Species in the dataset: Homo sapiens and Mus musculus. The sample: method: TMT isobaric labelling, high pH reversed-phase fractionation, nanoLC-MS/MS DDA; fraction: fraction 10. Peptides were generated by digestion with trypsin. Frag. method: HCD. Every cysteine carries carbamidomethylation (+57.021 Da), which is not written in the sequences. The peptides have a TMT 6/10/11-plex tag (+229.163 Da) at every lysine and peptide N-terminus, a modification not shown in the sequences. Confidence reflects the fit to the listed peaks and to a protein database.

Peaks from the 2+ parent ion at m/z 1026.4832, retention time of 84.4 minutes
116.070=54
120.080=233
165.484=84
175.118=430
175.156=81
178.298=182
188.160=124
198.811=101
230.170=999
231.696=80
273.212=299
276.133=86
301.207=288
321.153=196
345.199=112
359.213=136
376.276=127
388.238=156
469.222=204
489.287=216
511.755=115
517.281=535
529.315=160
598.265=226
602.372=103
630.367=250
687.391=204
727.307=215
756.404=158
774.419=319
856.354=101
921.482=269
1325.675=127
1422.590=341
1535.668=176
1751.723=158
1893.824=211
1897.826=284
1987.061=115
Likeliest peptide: ASELGSFFQEEEMYR
Confidence: 99%
PTMs: only the fixed ones
Chemical formula: C88[13C]4H135N20[15N]O30S
Calculated mass: 2050.9509 Da
Explained intensity: 74%
Bonds covered: 12 of 14
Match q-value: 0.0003
From protein: GDH/6PGL endoplasmic bifunctional protein (H6pd, Q8CFX1)
Residues: 184-198
Organism: Mus musculus
Peptide ends: one end was not made by the enzyme
Assigned peaks: tag ion = 230.170 | b3 = 517.281 | y1 = 175.118 | y11 = 1422.590 | b6 = 774.419 | a1 = 273.212 | b1 = 301.207 | b7 = 921.482 | b4 = 630.367 | imm(F) = 120.080 | y4 = 598.265 | a3 = 489.287 | y5 = 727.307 | b5 = 687.391 | y3 = 469.222 | y2-NH3 = 321.153 | y12 = 1535.668 | b6-H2O = 756.404 | b2 = 388.238 | b10 = 1325.675 | a4 = 602.372 | y6 = 856.354 | internal FQ = 276.133